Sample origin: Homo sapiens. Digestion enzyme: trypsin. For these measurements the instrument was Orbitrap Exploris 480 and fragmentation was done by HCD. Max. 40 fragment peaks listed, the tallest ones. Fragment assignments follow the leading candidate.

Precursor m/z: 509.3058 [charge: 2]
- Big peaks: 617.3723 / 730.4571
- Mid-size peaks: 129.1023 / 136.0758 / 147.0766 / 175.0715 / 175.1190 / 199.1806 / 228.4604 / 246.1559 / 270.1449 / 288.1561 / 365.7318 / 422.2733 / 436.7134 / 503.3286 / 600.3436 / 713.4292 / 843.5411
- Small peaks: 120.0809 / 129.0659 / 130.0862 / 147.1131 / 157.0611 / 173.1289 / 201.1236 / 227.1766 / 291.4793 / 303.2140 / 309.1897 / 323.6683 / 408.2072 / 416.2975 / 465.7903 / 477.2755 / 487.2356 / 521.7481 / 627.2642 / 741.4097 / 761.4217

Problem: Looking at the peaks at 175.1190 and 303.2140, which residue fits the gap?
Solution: The observed gap, 128.0950, agrees with the residue mass of lysine (K), 128.0950.

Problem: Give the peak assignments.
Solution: 147.0766 [a2] | 157.0611 [b2-H2O] | 173.1289 [internal SL-CO] | 175.0715 [b2] | 175.1190 [y1] | 199.1806 [internal LI-CO] | 201.1236 [internal SL] | 227.1766 [internal LI] | 270.1449 [b3-H2O] | 288.1561 [b3] | 303.2140 [y2] | 309.1897 [y5 2+] | 365.7318 [y6 2+] | 416.2975 [y3] | 422.2733 [y7 2+] | 465.7903 [y8 2+] | 503.3286 [y4] | 600.3436 [y5-NH3] | 617.3723 [y5] | 713.4292 [y6-NH3] | 730.4571 [y6] | 843.5411 [y7]

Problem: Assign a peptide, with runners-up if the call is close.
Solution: SSLINSLKR
Match probability: 0.99

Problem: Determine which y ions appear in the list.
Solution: y1, y2, y3, y4, y5, y6, y7 and y8.

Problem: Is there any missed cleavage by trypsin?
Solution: The number of missed sites is 1: after K8.

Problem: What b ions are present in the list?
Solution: b2 and b3.